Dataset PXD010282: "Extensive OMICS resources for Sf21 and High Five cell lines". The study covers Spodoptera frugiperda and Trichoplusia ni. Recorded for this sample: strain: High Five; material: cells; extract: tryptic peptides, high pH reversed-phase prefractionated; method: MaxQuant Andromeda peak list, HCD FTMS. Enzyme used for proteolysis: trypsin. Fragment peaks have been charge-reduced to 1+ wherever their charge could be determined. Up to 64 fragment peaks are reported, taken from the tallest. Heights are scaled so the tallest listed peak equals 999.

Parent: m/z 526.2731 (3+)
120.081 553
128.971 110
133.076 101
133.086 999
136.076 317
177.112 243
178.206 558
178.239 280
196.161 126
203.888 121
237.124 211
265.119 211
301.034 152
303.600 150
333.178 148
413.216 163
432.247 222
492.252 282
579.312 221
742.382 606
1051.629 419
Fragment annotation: 742.382 = y6, 120.081 = immonium F, 136.076 = immonium Y, 492.252 = b4, 432.247 = y4, 579.312 = y5, 237.124 = a2, 265.119 = b2, 333.178 = y3
Peptide: TYINPFVYFVDAK
P(correct): 0.99
Matched intensity: 45% | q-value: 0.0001 | Order taken from the database: T1-Y2, I3-N4, P5-V7, D11-K13